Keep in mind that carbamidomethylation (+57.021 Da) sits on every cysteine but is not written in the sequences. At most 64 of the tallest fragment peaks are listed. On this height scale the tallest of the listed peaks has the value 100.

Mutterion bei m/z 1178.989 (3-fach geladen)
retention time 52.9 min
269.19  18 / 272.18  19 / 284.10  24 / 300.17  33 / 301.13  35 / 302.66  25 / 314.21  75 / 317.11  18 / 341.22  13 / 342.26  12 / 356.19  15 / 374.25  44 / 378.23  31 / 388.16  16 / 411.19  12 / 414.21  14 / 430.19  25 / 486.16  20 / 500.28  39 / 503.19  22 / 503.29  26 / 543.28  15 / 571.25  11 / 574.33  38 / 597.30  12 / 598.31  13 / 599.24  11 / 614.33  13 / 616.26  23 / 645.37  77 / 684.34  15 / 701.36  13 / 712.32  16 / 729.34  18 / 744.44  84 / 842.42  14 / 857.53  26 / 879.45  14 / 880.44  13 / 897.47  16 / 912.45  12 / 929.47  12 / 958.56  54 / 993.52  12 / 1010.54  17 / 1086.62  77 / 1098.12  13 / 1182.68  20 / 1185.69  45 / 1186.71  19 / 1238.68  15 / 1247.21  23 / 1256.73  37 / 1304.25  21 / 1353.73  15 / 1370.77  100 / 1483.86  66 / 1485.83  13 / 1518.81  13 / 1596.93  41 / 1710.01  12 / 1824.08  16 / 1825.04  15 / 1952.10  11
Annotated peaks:
| m/z | ion |
|---|---|
| 374.25 | y3+ |
| 503.29 | y4+ |
| 574.33 | y5+ |
| 645.37 | y6+ |
| 744.44 | y7+ |
| 958.56 | y9+ |
| 1086.62 | y10+ |
| 1185.69 | y11+ |
| 1256.73 | y12+ |
| 1370.77 | y13+ |
| 1483.86 | y14+ |
| 1596.93 | y15+ |
| 1710.01 | y16+ |
| 1824.08 | y17+ |
| 1952.10 | y18+ |
| 1182.68 | y22++ |
| 1247.21 | y23++ |
| 314.21 | b3+ |
| 500.28 | b4+ |
| 614.33 | b5+ |
| 701.36 | b6+ |
| 929.47 | b8+ |
| 1353.73 | y13-NH3+ |
| 1238.68 | y23-NH3++ |
| 597.30 | b5-NH3+ |
| 684.34 | b6-NH3+ |
| 912.45 | b8-NH3+ |
| 272.18 | internal IW-CO |
| 300.17 | internal IW |
| 301.13 | internal WN |
| 317.11 | internal NSD |
| 341.22 | internal NLL |
| 356.19 | internal LQN |
| 414.21 | internal IWN |
| 430.19 | internal NSDL |
| 503.19 | internal WNSD |
Candidate: SLIWNSDLIEGLELQNLLINAVQTIVAAEARK - 99%
Calculated mass: 3533.9457 Da
Bonds covered: 22 of 31
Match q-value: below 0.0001
Precursor neutral mass: 3533.945 Da

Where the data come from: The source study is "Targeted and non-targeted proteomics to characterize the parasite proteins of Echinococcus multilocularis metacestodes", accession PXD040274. Derived from Echinococcus multilocularis. Experimental condition: material: metacestode vesicle tissue; method: nanoLC C18, Q Exactive, data-dependent label-free. Proteolysis: trypsin. Fragmentation technique: HCD.